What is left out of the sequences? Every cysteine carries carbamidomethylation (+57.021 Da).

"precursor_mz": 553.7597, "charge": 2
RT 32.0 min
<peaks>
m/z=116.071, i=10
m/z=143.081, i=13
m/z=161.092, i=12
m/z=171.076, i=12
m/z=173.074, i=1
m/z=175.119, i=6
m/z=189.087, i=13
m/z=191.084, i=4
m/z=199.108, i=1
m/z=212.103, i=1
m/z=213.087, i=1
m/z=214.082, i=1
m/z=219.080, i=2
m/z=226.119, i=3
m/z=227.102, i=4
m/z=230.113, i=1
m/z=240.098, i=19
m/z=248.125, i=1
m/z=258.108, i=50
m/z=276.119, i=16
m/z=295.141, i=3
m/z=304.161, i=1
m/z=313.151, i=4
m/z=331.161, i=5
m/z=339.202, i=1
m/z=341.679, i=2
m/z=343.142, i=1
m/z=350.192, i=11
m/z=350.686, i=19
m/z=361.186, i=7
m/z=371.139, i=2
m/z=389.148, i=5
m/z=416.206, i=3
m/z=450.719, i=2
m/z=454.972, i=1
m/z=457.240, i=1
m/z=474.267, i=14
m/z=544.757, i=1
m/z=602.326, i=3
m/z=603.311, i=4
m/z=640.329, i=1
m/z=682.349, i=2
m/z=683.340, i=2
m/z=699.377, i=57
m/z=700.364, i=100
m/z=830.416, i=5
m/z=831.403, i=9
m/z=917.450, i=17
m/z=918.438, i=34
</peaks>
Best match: STSMPQ[Deamidated]LGER
Confidence: very strong, 99%
Modifications: deamidation on Q6; Calculated mass: 1105.5074 Da; Precursor mass error: -2.3 ppm; Source protein: Phosphatidylcholine transfer protein (PCTP, Q9UKL6); Taxon: Homo sapiens; Precursor neutral mass: 1105.505 Da; Order not shown by the fragments: S1-T2
Assignments: 161.092 a2 | 171.076 b2-H2O | 175.119 y1 | 189.087 b2 | 191.084 int SM-CO | 199.108 int PQ[Deamidated]-CO | 219.080 int SM | 227.102 int PQ[Deamidated] | 248.125 a3 | 258.108 b3-H2O | 276.119 b3 | 304.161 y2 | 341.679 y6-H2O++ | 350.686 y6++ | 361.186 y3 | 389.148 b4-H2O | 416.206 y7++ | 450.719 y8-H2O++ | 457.240 y4-NH3 | 474.267 y4 | 544.757 prec-H2O++ | 603.311 y5 | 682.349 y6-H2O | 683.340 y6-NH3 | 700.364 y6 | 831.403 y7 | 918.438 y8

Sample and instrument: Origin (species): Homo sapiens. Digestion was done with trypsin. Fragmented by HCD.